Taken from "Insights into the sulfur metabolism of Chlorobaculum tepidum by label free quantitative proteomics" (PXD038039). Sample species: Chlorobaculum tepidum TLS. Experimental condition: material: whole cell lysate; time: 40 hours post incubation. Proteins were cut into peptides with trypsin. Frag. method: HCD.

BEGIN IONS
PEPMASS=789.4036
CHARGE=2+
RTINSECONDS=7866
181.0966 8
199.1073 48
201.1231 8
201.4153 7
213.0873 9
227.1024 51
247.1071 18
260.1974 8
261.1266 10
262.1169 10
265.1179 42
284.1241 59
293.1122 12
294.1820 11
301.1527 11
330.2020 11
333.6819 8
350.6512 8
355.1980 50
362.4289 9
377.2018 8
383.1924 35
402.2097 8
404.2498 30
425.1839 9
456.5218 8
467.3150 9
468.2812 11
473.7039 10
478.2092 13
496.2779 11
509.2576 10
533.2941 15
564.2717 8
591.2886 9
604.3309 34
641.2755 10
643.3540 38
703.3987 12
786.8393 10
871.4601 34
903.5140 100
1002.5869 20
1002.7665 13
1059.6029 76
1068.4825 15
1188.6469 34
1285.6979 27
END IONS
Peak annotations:
- y2, 260.1974
- y4, 404.2498
- y5, 533.2941
- y6, 604.3309
- y7, 703.3987
- y9, 903.5140
- y10, 1002.5869
- y11, 1059.6029
- y12, 1188.6469
- y13, 1285.6979
- y13^2, 643.3540
- b2, 293.1122
- a2, 265.1179
- PE-CO internal, 199.1073
- LS internal, 201.1231
- PE internal, 227.1024
- PEG internal, 284.1241
- PEGV internal, 383.1924
- PEGVL internal, 496.2779
Candidates:
1) EYPEGVLSVAESGLK 0.99
Calculated mass: 1576.7985 Da | Mass error: -3.7 ppm | Explained intensity: 65% | Cleavages seen: 10 of 14 | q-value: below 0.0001 | From protein: Indole-3-glycerol phosphate synthase (trpC, Q8KBW1) | Position in protein: 208-222 | Organism: Chlorobaculum tepidum | Precursor neutral mass: 1576.793 Da | Residues the ladder does not order: E1-Y2, L7-S8, S12-G13, L14-K15